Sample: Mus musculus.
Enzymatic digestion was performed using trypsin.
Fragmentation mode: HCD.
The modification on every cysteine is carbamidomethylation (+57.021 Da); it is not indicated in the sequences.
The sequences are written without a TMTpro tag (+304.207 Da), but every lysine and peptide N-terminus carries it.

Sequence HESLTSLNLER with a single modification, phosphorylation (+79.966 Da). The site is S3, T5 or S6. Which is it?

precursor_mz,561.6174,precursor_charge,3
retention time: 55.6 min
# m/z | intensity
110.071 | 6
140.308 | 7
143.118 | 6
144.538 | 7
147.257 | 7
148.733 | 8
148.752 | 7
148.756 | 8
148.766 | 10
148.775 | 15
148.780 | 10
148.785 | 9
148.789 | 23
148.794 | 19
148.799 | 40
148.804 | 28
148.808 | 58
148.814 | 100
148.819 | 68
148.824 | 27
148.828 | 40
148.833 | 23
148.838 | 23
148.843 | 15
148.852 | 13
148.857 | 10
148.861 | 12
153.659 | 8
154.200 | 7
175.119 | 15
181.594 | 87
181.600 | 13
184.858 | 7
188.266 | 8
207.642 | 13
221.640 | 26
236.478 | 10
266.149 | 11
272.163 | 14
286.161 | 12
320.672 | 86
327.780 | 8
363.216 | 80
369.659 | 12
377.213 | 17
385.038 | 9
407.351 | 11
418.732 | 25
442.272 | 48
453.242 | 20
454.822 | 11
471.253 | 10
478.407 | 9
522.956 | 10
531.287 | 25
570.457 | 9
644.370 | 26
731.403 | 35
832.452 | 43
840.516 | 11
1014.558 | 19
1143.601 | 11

The site is S3, and the peptide is written HES[Phospho]LTSLNLER. b3(2+) at 369.659 and y7 at 832.452 will fit S3 but will not fit T5. There is a fit between b3(2+) at 369.659, y6 at 731.403 and y7 at 832.452 and S3, and none between b3(2+) at 369.659, y6 at 731.403 and y7 at 832.452 and S6.

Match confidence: high
Peak labels: 320.672: b3-98(2+), 442.272: b1, 832.452: y7, 731.403: y6, 644.370: y5, 221.640: b1(2+), 531.287: y4, 1014.558: y9-98, 377.213: b4-98(2+), 175.119: y1, 286.161: b2(2+), 369.659: b3(2+), 1143.601: y10-98, 266.149: y4(2+), 471.253: b6-98(2+), 110.071: imm(H)